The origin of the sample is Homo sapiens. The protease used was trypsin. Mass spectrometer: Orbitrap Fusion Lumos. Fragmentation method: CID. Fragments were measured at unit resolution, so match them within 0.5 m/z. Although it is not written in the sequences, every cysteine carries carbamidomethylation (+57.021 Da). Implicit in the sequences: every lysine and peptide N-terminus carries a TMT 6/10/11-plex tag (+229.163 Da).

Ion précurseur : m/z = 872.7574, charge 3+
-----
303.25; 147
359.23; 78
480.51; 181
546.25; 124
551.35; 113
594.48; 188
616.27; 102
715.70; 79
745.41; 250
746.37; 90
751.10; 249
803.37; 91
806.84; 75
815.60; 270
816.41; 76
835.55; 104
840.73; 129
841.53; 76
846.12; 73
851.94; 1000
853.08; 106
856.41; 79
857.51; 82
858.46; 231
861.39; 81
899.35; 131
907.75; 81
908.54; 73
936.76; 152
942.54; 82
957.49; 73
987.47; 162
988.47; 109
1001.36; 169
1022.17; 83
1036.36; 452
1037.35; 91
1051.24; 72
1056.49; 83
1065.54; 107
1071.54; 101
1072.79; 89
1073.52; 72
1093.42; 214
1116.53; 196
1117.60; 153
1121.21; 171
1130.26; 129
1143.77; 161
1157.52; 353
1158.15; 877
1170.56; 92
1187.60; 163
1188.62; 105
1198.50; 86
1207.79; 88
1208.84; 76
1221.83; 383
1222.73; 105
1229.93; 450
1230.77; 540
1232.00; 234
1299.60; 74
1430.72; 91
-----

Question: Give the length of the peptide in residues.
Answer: The peptide is 19 residues long.

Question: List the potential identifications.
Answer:
* EQEELEEALEVERQENEQR: very high

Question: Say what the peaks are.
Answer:
303.25: y2
359.23: b1
480.51: y7²⁺
546.25: y4
594.48: y9²⁺
616.27: b3
745.41: b4
746.37: b4+i
751.10: y12²⁺
803.37: y6
815.60: y13²⁺
858.46: b5
907.75: b13²⁺
936.76: y15²⁺
942.54: y7-NH3
987.47: b6
988.47: b6+i
1001.36: y16²⁺
1036.36: b15²⁺
1056.49: y17-H2O²⁺
1065.54: y17²⁺
1071.54: y8-NH3
1093.42: b16²⁺
1116.53: b7
1117.60: b7+i
1157.52: b17²⁺
1170.56: b8-NH3 or y9-NH3
1187.60: y9 or b8
1221.83: b18²⁺
1299.60: y10-NH3

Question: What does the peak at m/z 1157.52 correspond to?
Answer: Ion b17²⁺ is the peak at m/z 1157.52: the first 17 residues (EQEELEEALEVERQENE), charge 2+.

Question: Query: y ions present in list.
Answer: y2, y4, y6, y7, y9, y12, y13, y15, y16 and y17.

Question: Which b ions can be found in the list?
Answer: b1, b3, b4, b5, b6, b7, b13, b15, b16, b17 and b18.

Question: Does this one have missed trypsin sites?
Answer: Missed sites: 1, after R13.